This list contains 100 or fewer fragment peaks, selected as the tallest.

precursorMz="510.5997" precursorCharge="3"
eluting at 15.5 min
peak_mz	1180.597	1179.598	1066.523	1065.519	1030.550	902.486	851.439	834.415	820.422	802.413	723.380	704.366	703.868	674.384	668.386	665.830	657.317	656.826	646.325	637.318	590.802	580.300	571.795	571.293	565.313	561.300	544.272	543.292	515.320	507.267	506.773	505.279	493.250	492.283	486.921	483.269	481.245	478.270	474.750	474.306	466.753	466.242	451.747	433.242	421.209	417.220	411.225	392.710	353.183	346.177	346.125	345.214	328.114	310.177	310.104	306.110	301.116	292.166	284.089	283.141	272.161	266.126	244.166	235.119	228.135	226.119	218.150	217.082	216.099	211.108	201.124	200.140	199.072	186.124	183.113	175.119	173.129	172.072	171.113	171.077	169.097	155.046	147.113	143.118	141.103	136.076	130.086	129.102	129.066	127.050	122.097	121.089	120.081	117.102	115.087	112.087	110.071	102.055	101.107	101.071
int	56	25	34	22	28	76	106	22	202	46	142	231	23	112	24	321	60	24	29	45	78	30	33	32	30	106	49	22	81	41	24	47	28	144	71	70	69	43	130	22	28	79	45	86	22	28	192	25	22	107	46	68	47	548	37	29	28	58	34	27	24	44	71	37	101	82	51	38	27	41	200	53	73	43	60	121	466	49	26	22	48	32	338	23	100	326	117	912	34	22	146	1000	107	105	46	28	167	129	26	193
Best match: AKGNEQSFH(cam)VSLR
Estimated confidence: 40%
Precursor neutral mass: 1528.777 Da
Interpreted peaks: 101.071 immonium Q | 101.107 immonium K | 102.055 immonium E | 110.071 immonium H | 112.087 immonium R-NH3 | 120.081 b3-H2O++ | 175.119 y1+ | 183.113 b2-NH3+ | 200.140 b2+ | 451.747 y7++ | 474.306 y4+ | 486.921 y12+++ | 506.773 y8-H2O++ | 507.267 y8-NH3++ | 571.293 y9-H2O++ | 571.795 y9-H2O++ 13C | 580.300 y9++ | 637.318 y10++ | 656.826 y11-H2O++ | 657.317 y11-NH3++ | 665.830 y11++ | 668.386 y5+ | 902.486 y7+ | 1030.550 y8+

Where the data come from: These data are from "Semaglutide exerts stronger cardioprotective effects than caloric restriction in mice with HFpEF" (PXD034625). The sample material stems from Mus musculus. Recorded for this sample: material: blood plasma. Proteolysis: trypsin. Fragmentation type: HCD.